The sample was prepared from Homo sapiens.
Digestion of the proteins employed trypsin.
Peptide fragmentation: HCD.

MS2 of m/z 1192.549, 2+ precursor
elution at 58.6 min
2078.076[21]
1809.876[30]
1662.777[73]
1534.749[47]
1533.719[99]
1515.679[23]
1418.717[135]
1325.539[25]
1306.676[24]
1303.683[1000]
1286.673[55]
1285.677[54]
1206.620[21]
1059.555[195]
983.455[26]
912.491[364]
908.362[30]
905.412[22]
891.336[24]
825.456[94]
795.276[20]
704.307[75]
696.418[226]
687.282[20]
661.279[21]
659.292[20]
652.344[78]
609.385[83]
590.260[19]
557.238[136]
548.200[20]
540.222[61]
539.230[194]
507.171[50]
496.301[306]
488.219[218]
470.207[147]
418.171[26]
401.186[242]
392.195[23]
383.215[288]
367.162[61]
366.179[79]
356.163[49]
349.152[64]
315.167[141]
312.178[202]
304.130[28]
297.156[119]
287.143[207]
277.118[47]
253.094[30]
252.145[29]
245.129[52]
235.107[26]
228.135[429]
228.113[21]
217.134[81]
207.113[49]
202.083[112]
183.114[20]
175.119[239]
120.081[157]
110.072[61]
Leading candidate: [Acetyl]-MLNSSFEDDPFFSESILAHR [confident]
Mods: acetylation on the N-terminus; Molecular formula: C106H154N26O35S; Explained intensity: 84%; Bond coverage: 16 of 19; Residues the ladder does not order: M1-L2, S5-F6, E7-D8
Fragment annotation: 110.07 immonium H | 120.08 immonium F | 175.12 y1 | 202.08 int(NS) | 207.11 int(SF-CO) | 217.13 int(PF-CO) | 228.14 int(LN) | 235.11 int(SF) | 245.13 int(PF) | 277.12 int(FE) | 287.14 b2 | 297.16 int(LNS-H2O) | 312.18 y2 | 315.17 int(LNS) | 383.22 y3 | 392.20 int(PFF) | 401.19 b3 | 470.21 b4-H2O | 488.22 b4 | 496.30 y4 | 507.17 int(FEDD) | 557.24 b5-H2O | 609.39 y5 | 652.34 y11^2 | 696.42 y6 | 704.31 b6-H2O | 825.46 y7 | 912.49 y8 | 983.46 y17-H2O^2 | 1059.56 y9 | 1206.62 y10 | 1285.68 y11-H2O | 1286.67 y11-H2O isotope | 1303.68 y11 | 1325.54 b11 | 1418.72 y12 | 1662.78 y14